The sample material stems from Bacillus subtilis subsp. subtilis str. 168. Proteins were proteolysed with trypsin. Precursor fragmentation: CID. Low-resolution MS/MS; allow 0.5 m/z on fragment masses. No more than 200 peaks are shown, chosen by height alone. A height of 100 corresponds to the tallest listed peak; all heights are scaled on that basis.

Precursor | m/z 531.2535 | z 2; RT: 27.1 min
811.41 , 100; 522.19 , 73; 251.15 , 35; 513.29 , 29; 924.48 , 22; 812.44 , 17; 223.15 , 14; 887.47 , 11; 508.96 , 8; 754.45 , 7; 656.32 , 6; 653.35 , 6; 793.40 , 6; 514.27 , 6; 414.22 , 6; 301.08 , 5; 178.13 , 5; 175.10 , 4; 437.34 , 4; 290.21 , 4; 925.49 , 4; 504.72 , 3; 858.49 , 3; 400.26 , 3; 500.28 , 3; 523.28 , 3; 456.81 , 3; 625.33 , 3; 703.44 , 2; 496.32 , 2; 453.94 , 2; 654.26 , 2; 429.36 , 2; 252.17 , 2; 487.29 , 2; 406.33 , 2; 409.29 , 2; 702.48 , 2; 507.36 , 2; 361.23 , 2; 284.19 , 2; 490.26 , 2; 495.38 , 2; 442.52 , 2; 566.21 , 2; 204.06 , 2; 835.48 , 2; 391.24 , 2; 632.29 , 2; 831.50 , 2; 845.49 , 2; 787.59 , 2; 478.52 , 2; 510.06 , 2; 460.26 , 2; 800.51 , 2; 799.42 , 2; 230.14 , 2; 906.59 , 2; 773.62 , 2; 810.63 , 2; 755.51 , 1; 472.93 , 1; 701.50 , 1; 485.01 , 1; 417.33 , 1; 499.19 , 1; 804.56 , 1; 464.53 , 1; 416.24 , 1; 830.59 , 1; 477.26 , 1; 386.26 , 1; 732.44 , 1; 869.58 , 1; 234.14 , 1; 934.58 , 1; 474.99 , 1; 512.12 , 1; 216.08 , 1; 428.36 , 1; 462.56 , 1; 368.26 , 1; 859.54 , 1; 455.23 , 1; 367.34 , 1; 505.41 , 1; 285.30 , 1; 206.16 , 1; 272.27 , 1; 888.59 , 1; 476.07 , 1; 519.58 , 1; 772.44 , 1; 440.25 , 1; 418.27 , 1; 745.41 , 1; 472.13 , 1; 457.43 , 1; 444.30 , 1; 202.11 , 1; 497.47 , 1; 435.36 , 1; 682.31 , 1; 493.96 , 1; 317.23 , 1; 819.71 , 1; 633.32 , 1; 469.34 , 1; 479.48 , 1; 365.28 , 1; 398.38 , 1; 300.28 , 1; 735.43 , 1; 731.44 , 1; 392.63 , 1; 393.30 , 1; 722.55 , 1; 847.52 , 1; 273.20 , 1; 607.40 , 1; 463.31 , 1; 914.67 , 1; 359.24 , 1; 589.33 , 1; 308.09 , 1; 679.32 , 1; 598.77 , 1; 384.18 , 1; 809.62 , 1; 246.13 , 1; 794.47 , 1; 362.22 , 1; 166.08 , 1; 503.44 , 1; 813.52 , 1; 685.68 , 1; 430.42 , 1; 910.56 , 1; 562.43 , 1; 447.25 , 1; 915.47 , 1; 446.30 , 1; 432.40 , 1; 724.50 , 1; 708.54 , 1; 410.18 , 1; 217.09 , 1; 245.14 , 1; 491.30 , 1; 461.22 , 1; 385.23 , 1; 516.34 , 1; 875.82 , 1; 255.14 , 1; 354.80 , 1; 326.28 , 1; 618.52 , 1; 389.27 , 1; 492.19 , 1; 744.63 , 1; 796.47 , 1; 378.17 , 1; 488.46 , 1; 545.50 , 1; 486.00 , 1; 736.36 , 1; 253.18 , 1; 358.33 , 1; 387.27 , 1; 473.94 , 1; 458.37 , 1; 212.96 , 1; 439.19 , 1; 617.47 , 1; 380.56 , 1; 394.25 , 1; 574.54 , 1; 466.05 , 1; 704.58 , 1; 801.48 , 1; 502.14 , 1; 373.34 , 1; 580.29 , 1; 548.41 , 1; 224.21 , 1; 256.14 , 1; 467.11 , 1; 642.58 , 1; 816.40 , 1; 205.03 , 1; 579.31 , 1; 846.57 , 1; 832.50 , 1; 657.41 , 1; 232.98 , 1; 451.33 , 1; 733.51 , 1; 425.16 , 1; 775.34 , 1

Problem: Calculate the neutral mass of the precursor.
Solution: Subtract 1.00728 from the m/z and multiply the result by 2: 1060.492 Da.

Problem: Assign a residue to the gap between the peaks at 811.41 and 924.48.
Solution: Subtraction gives 113.07, which matches the residue mass of leucine or isoleucine (L/I) (113.08).

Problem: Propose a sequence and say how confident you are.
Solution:
  HLGTSEFDR - secure

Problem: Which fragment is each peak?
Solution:
175.10: y1
223.15: a2
251.15: b2
406.33: y7++
409.29: b4
410.18: b4 iso1
437.34: y3
496.32: b5
497.47: b5 iso1
522.19: precursor-H2O++
625.33: b6
653.35: y5
654.26: y5 iso1
793.40: y7-H2O
794.47: y7-H2O iso1
811.41: y7
812.44: y7 iso1
887.47: b8
888.59: b8 iso1
924.48: y8
925.49: y8 iso1

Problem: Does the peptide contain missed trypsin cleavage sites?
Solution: No, none.

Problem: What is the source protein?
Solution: Peptidyl-tRNA hydrolase (pth, P37470), residues 120 to 128.

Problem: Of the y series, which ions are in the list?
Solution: y1, y3, y5, y7 and y8.